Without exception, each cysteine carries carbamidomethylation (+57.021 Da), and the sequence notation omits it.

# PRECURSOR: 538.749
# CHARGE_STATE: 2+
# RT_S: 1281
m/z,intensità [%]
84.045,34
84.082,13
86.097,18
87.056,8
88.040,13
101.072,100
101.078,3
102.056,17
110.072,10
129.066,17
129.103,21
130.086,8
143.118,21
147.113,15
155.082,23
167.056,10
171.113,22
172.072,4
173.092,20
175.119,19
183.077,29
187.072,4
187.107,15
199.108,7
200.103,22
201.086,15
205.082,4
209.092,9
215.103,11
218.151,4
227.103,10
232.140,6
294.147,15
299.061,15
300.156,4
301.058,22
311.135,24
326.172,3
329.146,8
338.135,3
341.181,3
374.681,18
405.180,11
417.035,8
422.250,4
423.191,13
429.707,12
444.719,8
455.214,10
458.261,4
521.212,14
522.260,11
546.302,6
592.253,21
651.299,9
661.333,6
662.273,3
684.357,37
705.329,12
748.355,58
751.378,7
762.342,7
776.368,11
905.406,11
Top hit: EAQPEVEM(ox)K (prob. 99%)
Modified residues: oxidation on M8; Molecular formula: C44H73N11O18S; Calculated mass: 1075.4856 Da; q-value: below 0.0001; Organism: Paracoccus denitrificans; Neutral mass: 1075.483 Da
Fragment assignments:
| m/z | ion |
|---|---|
| 84.05 | E-H2O immonium |
| 84.08 | K-NH3 immonium |
| 101.07 | Q immonium |
| 102.06 | a1+ |
| 129.10 | y1-H2O+ |
| 130.09 | y1-NH3+ |
| 147.11 | y1+ |
| 173.09 | a2+ |
| 183.08 | b2-H2O+ |
| 201.09 | b2+ |
| 294.15 | y2+ |
| 311.14 | b3-H2O+ |
| 326.17 | internal-PEV |
| 329.15 | b3+ |
| 374.68 | y6++ |
| 405.18 | y3-H2O+ |
| 423.19 | y3+ |
| 429.71 | y7-H2O++ |
| 455.21 | internal-PEVE |
| 458.26 | y4-CH4SO+ |
| 522.26 | y4+ |
| 651.30 | y5+ |
| 684.36 | y6-CH4SO+ |
| 748.36 | y6+ |
Likely also present: VAEALAACDR (2+, m/z 538.26): b2+ 171.11, y1+ 175.12, b3+ 300.16, y4+ 521.21, y5+ 592.25, y7+ 776.37

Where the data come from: Species: Paracoccus denitrificans PD1222. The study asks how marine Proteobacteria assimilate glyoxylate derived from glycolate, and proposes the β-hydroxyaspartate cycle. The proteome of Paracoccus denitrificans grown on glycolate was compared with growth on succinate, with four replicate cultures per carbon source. Experimental condition: strain: PD1222; material: cells; time: mid-exponential phase; extract: SDS lysate, tryptic peptides (SP3). For digestion, trypsin was used. Tandem mass spectra were obtained on Q Exactive.